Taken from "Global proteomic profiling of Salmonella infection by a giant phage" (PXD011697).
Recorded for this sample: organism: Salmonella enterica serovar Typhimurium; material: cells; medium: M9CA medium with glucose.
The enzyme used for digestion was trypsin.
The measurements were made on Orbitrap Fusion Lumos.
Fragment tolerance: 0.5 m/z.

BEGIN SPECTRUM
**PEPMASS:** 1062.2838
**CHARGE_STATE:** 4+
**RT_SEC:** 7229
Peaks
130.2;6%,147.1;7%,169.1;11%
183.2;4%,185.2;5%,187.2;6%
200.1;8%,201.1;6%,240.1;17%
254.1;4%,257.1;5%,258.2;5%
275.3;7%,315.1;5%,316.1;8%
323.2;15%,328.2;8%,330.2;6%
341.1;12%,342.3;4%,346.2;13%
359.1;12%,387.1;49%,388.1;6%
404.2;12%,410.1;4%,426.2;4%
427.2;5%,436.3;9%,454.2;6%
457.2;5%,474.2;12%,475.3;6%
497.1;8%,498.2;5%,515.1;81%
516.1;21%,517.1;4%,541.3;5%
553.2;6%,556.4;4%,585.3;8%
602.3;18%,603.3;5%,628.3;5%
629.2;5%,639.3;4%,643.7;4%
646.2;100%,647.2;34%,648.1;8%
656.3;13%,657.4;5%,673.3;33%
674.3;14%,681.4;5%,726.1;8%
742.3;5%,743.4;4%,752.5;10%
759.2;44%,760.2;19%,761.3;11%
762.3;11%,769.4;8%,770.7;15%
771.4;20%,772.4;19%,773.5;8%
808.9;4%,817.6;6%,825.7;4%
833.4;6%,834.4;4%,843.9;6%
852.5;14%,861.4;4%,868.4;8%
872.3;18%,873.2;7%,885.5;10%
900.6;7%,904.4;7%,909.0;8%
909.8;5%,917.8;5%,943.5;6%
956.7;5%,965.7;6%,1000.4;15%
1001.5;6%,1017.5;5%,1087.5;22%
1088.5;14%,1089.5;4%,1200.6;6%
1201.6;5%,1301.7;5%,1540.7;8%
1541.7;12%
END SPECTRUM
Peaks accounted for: 147.1 (y1+ +K) | 346.2 (y3+ +AQ) | 474.2 (y4+ +Q) | 602.3 (y5+ +Q) | 673.3 (y6+ +A) | 772.4 (y7+ +V) | 885.5 (y8+ +L) | 1000.4 (y9+ +D) | 1087.5 (y10+ +S) | 1200.6 (y11+ +L) | 1301.7 (y12+ +T) | 771.4 (y15++ +PAA) | 316.1 (b3+ +C[Pyro-carbamidomethyl]GD) | 387.1 (b4+ +A) | 515.1 (b5+ +Q) | 646.2 (b6+ +M) | 759.2 (b7+ +L) | 872.3 (b8+ +L) | 943.5 (b9+ +A) | 257.1 (y2-H2O+) | 328.2 (y3-H2O+) | 457.2 (y4-NH3+) | 585.3 (y5-NH3+) | 656.3 (y6-NH3+) | 868.4 (y8-NH3+) | 497.1 (b5-H2O+) | 1541.7 (b14-NH3+) | 359.1 (a4+) | 388.1 (b4+ isotope) | 516.1 (b5+ isotope) | 603.3 (y5+ isotope) | 647.2 (b6+ isotope) | 657.4 (y6-NH3+ isotope) | 674.3 (y6+ isotope) | 760.2 (b7+ isotope) | 773.5 (y7+ isotope) | 873.2 (b8+ isotope) | 1001.5 (y9+ isotope) | 1088.5 (y10+ isotope) | 1201.6 (y11+ isotope)
Hits:
  C[Pyro-carbamidomethyl]GDAQMLLAEEQTQLAHLNNTAVTIPAATLSDLVAQQAQK, probability 0.70
  none of these, probability 0.30
Neutral mass: 4245.106 Da